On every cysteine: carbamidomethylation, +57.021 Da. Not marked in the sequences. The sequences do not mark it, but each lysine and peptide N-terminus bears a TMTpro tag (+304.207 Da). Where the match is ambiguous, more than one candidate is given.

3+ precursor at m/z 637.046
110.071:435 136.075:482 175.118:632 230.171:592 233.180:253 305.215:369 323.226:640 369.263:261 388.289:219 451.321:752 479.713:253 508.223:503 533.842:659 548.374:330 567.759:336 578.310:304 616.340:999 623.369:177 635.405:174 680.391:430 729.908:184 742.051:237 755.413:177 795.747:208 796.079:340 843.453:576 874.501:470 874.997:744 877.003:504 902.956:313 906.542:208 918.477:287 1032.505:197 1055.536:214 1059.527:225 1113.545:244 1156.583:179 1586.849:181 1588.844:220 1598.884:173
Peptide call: KITDYGGDK
Estimated probability: 99%
Order not shown by the fragments: T3-D4, G7-D8
Peak labels:
110.071 435 ?
136.075 482 imm. Y
175.118 632 ?
230.171 592 ?
233.180 253 ?
305.215 369 intact tag
323.226 640 ?
369.263 261 b1²⁺
388.289 219 ?
451.321 752 y1
479.713 253 ?
508.223 503 ?
533.842 659 b4²⁺
548.374 330 ?
567.759 336 ?
578.310 304 ?
616.340 999 ?
623.369 177 y3
635.405 174 ?
680.391 430 y4
729.908 184 b8²⁺
742.051 237 ?
755.413 177 ?
795.747 208 ?
796.079 340 ?
843.453 576 y5
874.501 470 ?
874.997 744 ?
877.003 504 ?
902.956 313 ?
906.542 208 ?
918.477 287 ?
1032.505 197 ?
1055.536 214 ?
1059.527 225 y7
1113.545 244 ?
1156.583 179 ?
1586.849 181 ?
1588.844 220 ?
1598.884 173 ?

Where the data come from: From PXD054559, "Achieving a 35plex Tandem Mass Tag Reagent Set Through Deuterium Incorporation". Source species: Homo sapiens. Experimental condition: material: cells. Protease: trypsin. Peptide fragmentation: HCD.